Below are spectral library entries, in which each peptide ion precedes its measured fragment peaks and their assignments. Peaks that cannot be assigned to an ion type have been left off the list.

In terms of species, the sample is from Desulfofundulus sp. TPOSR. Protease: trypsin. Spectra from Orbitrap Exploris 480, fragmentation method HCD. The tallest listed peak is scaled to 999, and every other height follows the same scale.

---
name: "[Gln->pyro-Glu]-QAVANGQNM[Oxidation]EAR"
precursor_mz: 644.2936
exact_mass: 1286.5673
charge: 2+
peaks:
- [101.071, 70, "imm(Q)"]
- [143.119, 60, "AV-CO internal"]
- [155.082, 130, "a2"]
- [171.113, 50, "AV internal"]
- [175.120, 115, "y1"]
- [183.077, 65, "b2"]
- [243.111, 62, "QN internal"]
- [246.157, 160, "y2"]
- [254.151, 115, "a3"]
- [282.146, 290, "b3"]
- [325.190, 19, "a4"]
- [342.179, 12, "VANG internal"]
- [353.183, 25, "b4"]
- [375.199, 102, "y3"]
- [458.239, 21, "y4-CH4SO"]
- [495.210, 83, "y9-NH3^2"]
- [504.225, 20, "y4-H2O"]
- [522.233, 87, "y4"]
- [524.247, 19, "b6"]
- [544.745, 100, "y10-NH3^2"]
- [572.281, 66, "y5-CH4SO"]
- [619.253, 26, "y5-NH3"]
- [635.287, 999, "parent-H2O^2"]
- [636.278, 181, "y5"]
- [748.337, 23, "b8-H2O"]
- [749.330, 13, "b8-NH3"]
- [896.359, 13, "b9-NH3"]
- [918.377, 441, "y8-NH3"]
- [989.416, 960, "y9-NH3"]
- [1088.484, 487, "y10-NH3"]
- [1159.525, 82, "y11-NH3"]
Estimated confidence: almost certain

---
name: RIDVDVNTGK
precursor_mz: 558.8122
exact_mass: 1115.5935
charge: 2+
peaks:
- [101.108, 36, "imm(K)"]
- [112.087, 34, "imm(R-NH3)"]
- [129.103, 878, "y1-H2O"]
- [130.087, 133, "y1-NH3"]
- [147.113, 295, "y1"]
- [159.077, 93, "TG internal"]
- [186.125, 145, "y2-H2O"]
- [187.110, 41, "y2-NH3"]
- [198.089, 40, "NT-H2O internal"]
- [204.136, 471, "y2"]
- [216.100, 29, "NT internal"]
- [287.174, 56, "y3-H2O"]
- [305.184, 384, "y3"]
- [385.221, 239, "b3"]
- [402.201, 55, "y4-NH3"]
- [419.228, 155, "y4"]
- [448.238, 122, "b8-H2O^2"]
- [457.247, 55, "b8^2"]
- [484.290, 70, "b4"]
- [500.287, 26, "y5-H2O"]
- [518.296, 203, "y5"]
- [549.805, 280, "parent-H2O^2"]
- [550.298, 475, "parent-NH3^2"]
- [582.292, 72, "b5-NH3"]
- [599.318, 999, "b5"]
- [633.321, 48, "y6"]
- [698.388, 449, "b6"]
- [795.409, 62, "b7-NH3"]
- [812.430, 646, "b7"]
- [885.480, 180, "a8"]
- [895.464, 91, "b8-H2O"]
- [913.482, 267, "b8"]
- [942.506, 46, "a9"]
- [952.482, 35, "b9-H2O"]
- [953.481, 52, "b9-NH3"]
- [960.504, 30, "y9"]
- [970.505, 292, "b9"]
Estimated confidence: highly likely

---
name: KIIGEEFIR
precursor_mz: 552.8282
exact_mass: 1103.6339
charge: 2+
peaks:
- [101.108, 72, "a1"]
- [102.056, 37, "imm(E)"]
- [120.082, 47, "imm(F)"]
- [158.093, 12, "y1-NH3"]
- [175.120, 87, "y1"]
- [214.193, 31, "a2"]
- [224.176, 35, "b2-H2O"]
- [225.160, 41, "b2-NH3"]
- [242.187, 67, "b2"]
- [327.277, 26, "a3"]
- [337.261, 32, "b3-H2O"]
- [355.272, 32, "b3"]
- [435.275, 27, "y3"]
- [543.825, 11, "parent-H2O^2"]
- [544.316, 41, "parent-NH3^2"]
- [564.318, 72, "y4"]
- [693.362, 41, "y5"]
- [750.383, 434, "y6"]
- [845.454, 13, "y7-H2O"]
- [863.467, 999, "y7"]
- [976.552, 362, "y8"]
Estimated confidence: almost certain

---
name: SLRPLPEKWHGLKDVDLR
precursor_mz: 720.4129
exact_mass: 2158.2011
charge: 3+
peaks:
- [102.055, 41, "imm(E)"]
- [110.072, 92, "imm(H)"]
- [158.093, 28, "y1-NH3"]
- [159.092, 58, "imm(W)"]
- [173.129, 35, "a2"]
- [175.119, 114, "y1"]
- [201.123, 36, "b2"]
- [288.204, 999, "y2"]
- [357.222, 77, "b3"]
- [502.300, 59, "y4"]
- [526.802, 155, "y9^2"]
- [545.313, 42, "b9-H2O^2"]
- [567.356, 45, "b5"]
- [617.321, 51, "y5"]
- [619.834, 60, "y10^2"]
- [622.852, 204, "b10^2"]
- [683.886, 47, "y11^2"]
- [707.913, 59, "b12^2"]
- [745.417, 82, "y6"]
- [771.951, 32, "b13^2"]
- [793.450, 85, "b7"]
- [829.455, 34, "b14^2"]
- [829.962, 62, "b14^2 iso1"]
- [902.005, 65, "y15^2"]
- [915.531, 283, "y8"]
- [921.551, 150, "b8"]
- [927.521, 49, "b16-H2O^2"]
- [936.516, 719, "b16^2"]
- [1052.583, 61, "y9"]
- [1107.630, 86, "b9"]
Estimated confidence: almost certain